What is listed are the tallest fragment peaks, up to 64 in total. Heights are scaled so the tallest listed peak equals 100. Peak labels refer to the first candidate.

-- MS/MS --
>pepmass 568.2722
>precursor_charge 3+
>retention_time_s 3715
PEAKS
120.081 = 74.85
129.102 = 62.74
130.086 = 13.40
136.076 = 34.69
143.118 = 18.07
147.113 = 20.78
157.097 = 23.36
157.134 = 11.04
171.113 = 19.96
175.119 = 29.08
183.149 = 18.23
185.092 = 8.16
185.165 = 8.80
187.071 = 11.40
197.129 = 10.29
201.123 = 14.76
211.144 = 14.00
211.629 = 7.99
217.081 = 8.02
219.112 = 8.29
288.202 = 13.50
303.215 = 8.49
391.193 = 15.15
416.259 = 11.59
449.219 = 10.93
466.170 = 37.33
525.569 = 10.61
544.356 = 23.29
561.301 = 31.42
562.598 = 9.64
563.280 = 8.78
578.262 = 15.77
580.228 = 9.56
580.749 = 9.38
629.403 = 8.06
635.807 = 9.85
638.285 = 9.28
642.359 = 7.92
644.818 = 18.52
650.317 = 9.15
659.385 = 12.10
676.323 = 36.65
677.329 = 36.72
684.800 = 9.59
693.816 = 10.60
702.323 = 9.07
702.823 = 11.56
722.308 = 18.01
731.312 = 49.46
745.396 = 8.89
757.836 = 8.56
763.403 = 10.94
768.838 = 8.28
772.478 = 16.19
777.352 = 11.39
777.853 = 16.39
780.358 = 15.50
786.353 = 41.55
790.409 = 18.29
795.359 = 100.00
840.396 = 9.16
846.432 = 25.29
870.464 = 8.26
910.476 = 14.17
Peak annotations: 147.113 [y1]; 303.215 [y2]; 544.356 [y4]; 659.385 [y5]; 772.478 [y6]; 563.280 [y9++]; 644.818 [y10++]; 702.323 [y11++]; 795.359 [y13++]; 171.113 [b2]; 129.102 [y1-H2O]; 130.086 [y1-NH3]; 642.359 [y5-NH3]; 635.807 [y10-H2O++]; 693.816 [y11-NH3++]; 757.836 [y12-H2O++]; 786.353 [y13-H2O++]; 143.118 [a2]; 562.598 [parent-NH3+++]; 136.076 [Y immonium]; 702.823 [y11++ iso1]
Best match: IGEDYISDLDQLRK + a potassium ion in place of a proton (+37.956 Da) (site open) [90%]

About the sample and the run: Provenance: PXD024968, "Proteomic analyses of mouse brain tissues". Sample organism: Mus musculus. Digestion protease: trypsin. Instrument: Q Exactive HF; fragmentation: HCD.